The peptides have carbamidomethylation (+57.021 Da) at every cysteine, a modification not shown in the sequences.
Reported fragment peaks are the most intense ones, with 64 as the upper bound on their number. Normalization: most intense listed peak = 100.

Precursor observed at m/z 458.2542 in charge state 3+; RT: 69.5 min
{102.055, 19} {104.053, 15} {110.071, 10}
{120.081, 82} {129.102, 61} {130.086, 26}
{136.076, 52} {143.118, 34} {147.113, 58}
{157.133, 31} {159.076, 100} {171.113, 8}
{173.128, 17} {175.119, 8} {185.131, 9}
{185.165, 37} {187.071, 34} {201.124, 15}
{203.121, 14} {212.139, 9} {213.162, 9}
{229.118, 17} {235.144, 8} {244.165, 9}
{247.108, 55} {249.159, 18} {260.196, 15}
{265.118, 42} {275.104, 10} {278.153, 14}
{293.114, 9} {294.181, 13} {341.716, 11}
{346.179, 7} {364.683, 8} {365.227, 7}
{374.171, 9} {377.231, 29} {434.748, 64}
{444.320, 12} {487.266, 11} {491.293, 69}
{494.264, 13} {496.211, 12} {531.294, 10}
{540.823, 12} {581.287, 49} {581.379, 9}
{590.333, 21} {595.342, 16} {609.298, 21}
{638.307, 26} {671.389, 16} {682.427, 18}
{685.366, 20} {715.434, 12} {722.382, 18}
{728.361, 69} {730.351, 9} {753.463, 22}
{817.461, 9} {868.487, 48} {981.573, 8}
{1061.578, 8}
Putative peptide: EYVLDATHAILK (0.99)
Modified residues: none; Calculated monoisotopic mass: 1371.7398 Da; Intensity explained: 40%
Marked peaks: a1 102.06, imm H 110.07, y1-H2O 129.10, y1-NH3 130.09, imm Y 136.08, y1 147.11, y2 260.20, a2 265.12, b2-H2O 275.10, b2 293.11, y6^2+ 341.72, b3-H2O 374.17, y7^2+ 377.23, y8^2+ 434.75, y4 444.32, y9^2+ 491.29, y10^2+ 540.82, y5 581.38, y6 682.43, y7 753.46, y8 868.49, y9 981.57
Likely interfering peptide: AIKPFGGINVVMK, 3+, precursor 458.60. Ions: b2 185.13, y2 278.15, y5 590.33, b7 671.39, y8 817.46, y10 1061.58

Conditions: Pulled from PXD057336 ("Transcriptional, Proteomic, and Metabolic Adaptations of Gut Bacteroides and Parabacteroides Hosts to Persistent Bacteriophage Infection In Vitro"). The proteins had been digested by trypsin. MS/MS on Orbitrap Exploris 480, fragmentation by HCD.